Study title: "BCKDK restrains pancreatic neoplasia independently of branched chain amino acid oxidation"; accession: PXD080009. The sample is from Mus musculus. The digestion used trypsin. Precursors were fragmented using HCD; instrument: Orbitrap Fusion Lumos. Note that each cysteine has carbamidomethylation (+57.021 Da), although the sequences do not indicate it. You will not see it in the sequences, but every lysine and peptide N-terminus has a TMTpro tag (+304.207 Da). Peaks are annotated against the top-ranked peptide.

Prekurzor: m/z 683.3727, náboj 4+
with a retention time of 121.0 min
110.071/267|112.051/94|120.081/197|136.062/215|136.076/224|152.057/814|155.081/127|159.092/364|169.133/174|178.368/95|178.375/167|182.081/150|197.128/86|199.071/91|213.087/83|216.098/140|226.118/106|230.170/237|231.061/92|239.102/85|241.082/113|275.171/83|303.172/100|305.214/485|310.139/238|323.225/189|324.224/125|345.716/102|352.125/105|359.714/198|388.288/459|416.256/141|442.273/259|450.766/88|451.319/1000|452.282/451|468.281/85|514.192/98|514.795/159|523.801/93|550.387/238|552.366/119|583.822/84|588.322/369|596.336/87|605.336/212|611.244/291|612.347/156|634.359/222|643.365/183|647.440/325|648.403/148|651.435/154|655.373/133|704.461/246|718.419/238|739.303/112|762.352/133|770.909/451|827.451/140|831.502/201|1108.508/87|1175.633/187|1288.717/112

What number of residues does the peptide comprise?
Length: 18 residues.

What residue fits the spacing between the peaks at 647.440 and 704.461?
The residue matching the gap of 57.021 is glycine (G), residue mass 57.021.

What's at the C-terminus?
Lysine, i.e. K.

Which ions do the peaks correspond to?
y1+	451.319
y2+	550.387
y3+	647.440
y3++	324.224
y4+	704.461
b1+	442.273
b2+	605.336
b2++	303.172
b3+	718.419
b3++	359.714
b4+	831.502
b4++	416.256
b6++	523.801
b7+	1175.633
b7++	588.322
b8+	1288.717
b5-H2O++	450.766
b6-H2O++	514.795
PPD internal	310.139
PDWD internal	514.192
PPDWD internal	611.244
PPDWDQ internal	739.303
H immonium	110.071
Y immonium	136.076
W immonium	159.092
tag ion	305.214

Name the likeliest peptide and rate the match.
HYLLSQEIPPDWDQGPVK (prob. 99%)

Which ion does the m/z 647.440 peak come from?
The peak at m/z 647.440 is the ion y3+, which here means the last 3 residues (PVK), charge 1+.

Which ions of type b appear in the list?
b1, b2, b3, b4, b6, b7 and b8.

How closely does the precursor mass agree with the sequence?
The error is -2.1 ppm relative to the theoretical m/z of 683.3741.

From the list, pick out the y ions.
y1, y2, y3 and y4.